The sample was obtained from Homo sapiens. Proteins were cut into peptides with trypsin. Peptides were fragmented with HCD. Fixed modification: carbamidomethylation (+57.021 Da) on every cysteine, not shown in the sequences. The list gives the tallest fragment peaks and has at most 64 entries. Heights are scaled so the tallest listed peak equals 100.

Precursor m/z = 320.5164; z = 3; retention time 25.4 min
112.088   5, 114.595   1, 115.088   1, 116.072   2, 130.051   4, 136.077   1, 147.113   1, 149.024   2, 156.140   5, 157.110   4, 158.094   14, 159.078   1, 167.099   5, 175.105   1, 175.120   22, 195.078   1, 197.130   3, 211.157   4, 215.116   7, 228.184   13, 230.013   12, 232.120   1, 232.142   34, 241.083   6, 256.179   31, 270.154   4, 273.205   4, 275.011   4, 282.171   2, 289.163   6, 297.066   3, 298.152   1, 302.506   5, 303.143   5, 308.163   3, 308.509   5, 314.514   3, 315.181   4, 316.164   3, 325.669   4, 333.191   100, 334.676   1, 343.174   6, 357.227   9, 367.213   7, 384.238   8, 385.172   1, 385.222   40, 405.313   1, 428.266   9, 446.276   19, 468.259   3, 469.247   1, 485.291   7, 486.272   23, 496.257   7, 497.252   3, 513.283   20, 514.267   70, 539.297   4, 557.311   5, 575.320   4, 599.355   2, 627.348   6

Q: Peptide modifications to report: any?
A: Yes. Modification(s): deamidation on Q3.

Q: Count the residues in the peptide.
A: A total of 8 residues.

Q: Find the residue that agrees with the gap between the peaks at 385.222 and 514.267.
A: Delta = 129.045; match: glutamate (E) (residue mass 129.043).

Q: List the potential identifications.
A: RVQ(+0.98)ELTGR (99%)

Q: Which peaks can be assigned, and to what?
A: immonium R-NH3 112.09, y_1-H2O 157.11, y_1-NH3 158.09, internal TG 159.08, y_3 2+ 167.10, y_1 175.12, y_2-NH3 215.12, a_2 228.18, y_2 232.14, b_2 256.18, parent-H2O 3+ 314.51, y_3-H2O 315.18, y_3-NH3 316.16, y_3 333.19, a_3 357.23, b_3-H2O 367.21, b_3 385.22, y_4-H2O 428.27, y_4 446.28, a_4 486.27, b_4-H2O 496.26, b_4 514.27, y_5-H2O 557.31, y_5 575.32, a_5 599.36, b_5 627.35

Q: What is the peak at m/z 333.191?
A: m/z 333.191 is due to y_3, that is, the last 3 residues (TGR), charge 1+.

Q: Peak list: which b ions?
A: b2, b3, b4 and b5.

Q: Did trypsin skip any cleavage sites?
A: 1, C-terminal to R1.

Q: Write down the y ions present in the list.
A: y1, y2, y3, y4 and y5.